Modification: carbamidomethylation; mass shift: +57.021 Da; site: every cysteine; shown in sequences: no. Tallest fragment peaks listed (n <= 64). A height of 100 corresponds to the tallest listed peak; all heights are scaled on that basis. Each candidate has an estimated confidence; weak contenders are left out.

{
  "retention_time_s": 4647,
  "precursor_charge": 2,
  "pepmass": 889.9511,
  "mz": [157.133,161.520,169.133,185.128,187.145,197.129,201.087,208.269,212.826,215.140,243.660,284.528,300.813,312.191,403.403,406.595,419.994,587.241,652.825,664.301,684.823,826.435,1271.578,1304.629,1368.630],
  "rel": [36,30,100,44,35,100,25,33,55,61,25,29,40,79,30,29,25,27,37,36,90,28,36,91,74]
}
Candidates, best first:
#1 TLPVPPPEAHASM[Oxidation]M[Oxidation]LR [90%]
PTMs: oxidation on M13 and oxidation on M14
Elemental formula: C77H127N21O23S2
Theoretical neutral mass: 1777.8855 Da
Precursor mass error: +1.2 ppm
Intensity explained: 43%
Protein's organism: Rattus norvegicus
Peak assignments: [(1271.58, "y11"), (1368.63, "y12"), (684.82, "y12(2+)"), (215.14, "b2"), (312.19, "b3"), (652.83, "y12-64(2+)"), (197.13, "b2-18"), (187.15, "a2")]

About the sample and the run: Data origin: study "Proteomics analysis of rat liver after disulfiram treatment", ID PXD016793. The sample analysed here came from Rattus norvegicus. The digesting enzyme was trypsin. The fragmentation method was HCD, and the measurements were made on Q Exactive.